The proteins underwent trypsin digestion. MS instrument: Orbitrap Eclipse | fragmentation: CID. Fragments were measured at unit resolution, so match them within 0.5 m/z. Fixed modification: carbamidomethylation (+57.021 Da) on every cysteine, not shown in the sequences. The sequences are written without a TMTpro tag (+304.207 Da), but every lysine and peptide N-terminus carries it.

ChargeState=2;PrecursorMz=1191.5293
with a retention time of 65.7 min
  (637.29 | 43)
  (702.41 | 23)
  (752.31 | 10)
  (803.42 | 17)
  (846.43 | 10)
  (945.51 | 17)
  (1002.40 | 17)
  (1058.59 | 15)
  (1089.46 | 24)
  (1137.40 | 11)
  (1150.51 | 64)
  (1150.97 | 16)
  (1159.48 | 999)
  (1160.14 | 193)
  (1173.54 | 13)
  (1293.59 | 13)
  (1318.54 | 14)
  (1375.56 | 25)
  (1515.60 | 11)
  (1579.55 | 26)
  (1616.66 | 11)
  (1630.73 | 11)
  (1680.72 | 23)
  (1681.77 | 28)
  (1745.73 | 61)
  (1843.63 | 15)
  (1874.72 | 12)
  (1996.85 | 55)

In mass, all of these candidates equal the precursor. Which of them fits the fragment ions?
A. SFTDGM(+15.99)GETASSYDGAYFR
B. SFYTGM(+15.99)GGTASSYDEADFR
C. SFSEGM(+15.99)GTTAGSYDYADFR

Option B. Totals of matched b and y ions: 1 for A, 16 for B and 2 for C.

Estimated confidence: very strong
Peak labels: 637.29 is y5, 752.31 is y6, 1002.40 is y8, 1089.46 is y9, 1375.56 is y13, 1579.55 is y15, 1680.72 is y16, 702.41 is b3, 803.42 is b4, 1293.59 is b10, 1630.73 is b13, 1745.73 is b14, 1874.72 is b15, 1681.77 is y16 M+1